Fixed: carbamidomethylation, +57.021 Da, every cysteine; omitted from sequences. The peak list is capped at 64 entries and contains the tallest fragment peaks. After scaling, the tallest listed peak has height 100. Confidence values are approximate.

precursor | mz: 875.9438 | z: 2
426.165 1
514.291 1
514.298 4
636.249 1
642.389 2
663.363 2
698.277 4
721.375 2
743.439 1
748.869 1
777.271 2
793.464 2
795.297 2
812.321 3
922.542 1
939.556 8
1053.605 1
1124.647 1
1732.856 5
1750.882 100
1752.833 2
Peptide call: YFDSNANPVTKPAAQK
Certainty: high, 90%
PTMs: none; Calculated mass: 1749.8686 Da; Intensity explained: 89%; Bonds covered: 7 of 15; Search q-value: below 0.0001; Source protein: Insulinase family protein (D1632_15190, A0A3M7L815); Organism: Chryseobacterium nematophagum; Observed mass: 1749.873 Da; Residues whose order the peaks leave open: Y1-D3, S4-N5, P8-V9, P12-K16
Identified fragments: b(3) at 426.165 | y(5) at 514.298 | y(6) at 642.389 | y(13)(2+) at 663.363 | b(6) at 698.277 | y(7) at 743.439 | b(7)-NH3 at 795.297 | b(7) at 812.321 | y(9)-NH3 at 922.542 | y(9) at 939.556 | y(10) at 1053.605 | y(11) at 1124.647 | parent at 1750.882

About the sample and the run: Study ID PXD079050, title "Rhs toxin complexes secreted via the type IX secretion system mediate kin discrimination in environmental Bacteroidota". Biological source: Chryseobacterium nematophagum. Conditions of this sample: material: culture supernatant (secreted proteins); genotype: wild type; time: overnight culture; extract: TCA precipitation. The peptides come from proteins digested with trypsin. For these measurements the instrument was timsTOF HT.